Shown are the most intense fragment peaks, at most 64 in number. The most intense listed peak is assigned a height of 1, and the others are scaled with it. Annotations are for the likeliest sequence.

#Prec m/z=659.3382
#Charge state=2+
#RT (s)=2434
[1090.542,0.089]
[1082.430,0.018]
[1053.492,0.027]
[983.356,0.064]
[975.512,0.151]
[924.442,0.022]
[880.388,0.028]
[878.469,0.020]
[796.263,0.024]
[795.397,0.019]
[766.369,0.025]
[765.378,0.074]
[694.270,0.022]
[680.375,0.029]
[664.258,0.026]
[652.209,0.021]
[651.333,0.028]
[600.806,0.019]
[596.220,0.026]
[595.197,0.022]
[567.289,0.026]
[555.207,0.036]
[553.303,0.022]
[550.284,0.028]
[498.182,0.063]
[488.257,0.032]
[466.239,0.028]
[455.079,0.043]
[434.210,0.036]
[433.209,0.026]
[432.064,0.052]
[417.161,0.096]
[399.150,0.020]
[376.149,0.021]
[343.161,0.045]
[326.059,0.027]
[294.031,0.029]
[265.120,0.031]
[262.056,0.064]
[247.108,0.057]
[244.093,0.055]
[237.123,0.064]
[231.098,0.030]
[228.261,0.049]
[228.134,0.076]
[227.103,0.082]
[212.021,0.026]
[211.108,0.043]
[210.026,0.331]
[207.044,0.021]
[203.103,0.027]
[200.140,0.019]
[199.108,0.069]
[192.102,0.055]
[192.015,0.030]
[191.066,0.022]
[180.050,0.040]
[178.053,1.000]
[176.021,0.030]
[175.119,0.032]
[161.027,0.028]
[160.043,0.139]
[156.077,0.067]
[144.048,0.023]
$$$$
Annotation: 550.284 [y_6]; 651.333 [y_7 +T]; 765.378 [y_8 +N]; 878.469 [y_9 +L]; 975.512 [y_10 +P]; 488.257 [y_10^2]; 1090.542 [y_11 +D]; 228.134 [b_2 +VQ]; 343.161 [b_3 +D]; 553.303 [b_5 +PL]; 600.806 [y_12-18^2]; 211.108 [b_2-17]; 200.140 [a_2]
Top hit: VQDPLNTSGTTGK
Chance of being right: 0.99
Elemental formula: C54H92N16O22
Monoisotopic mass: 1316.6572 Da
Share of listed intensity explained: 17%
Cleavages seen: 6 of 12
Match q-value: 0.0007
Order not fixed by the main ion series: V1-Q2, S8-K13

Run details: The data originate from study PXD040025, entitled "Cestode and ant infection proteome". The biological material was derived from Temnothorax nylanderi. The proteins were cleaved with trypsin. The instrument was Q Exactive HF, and the fragmentation method was HCD.